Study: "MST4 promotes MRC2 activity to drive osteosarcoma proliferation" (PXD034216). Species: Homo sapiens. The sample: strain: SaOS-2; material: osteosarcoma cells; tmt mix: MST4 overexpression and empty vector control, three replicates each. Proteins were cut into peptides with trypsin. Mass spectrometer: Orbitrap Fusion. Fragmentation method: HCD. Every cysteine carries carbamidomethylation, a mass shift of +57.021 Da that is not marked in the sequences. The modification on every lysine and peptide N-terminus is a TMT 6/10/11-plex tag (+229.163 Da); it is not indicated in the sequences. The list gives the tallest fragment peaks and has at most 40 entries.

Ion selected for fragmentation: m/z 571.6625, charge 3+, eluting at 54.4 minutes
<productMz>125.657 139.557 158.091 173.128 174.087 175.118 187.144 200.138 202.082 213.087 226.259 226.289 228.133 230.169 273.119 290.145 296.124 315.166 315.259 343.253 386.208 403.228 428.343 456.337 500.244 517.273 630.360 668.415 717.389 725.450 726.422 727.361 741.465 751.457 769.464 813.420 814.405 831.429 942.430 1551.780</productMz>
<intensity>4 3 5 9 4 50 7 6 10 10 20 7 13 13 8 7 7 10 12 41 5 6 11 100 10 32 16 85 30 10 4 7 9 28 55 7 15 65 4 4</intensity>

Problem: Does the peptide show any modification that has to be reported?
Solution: No.

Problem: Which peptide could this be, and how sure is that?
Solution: LLPDTINSINLDR (prob. 0.99)

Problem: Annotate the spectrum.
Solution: 456.34 is b2+, 668.42 is b4+, 831.43 is y7+, 769.46 is b5+, 175.12 is y1+, 343.25 is b1+, 517.27 is y4+, 717.39 is y6+, 751.46 is b5-H2O+, 630.36 is y5+, 814.41 is y7-NH3+, 228.13 is internal-IN, 230.17 is intact tag, 315.26 is a1+, 428.34 is a2+, 315.17 is internal-INS, 213.09 is internal-PD, 500.24 is y4-NH3+, 202.08 is internal-NS, 741.47 is a5+, 273.12 is y2-NH3+, 813.42 is y7-H2O+, 290.15 is y2+, 403.23 is y3+, 200.14 is internal-IN-CO, 158.09 is y1-NH3+, 174.09 is internal-NS-CO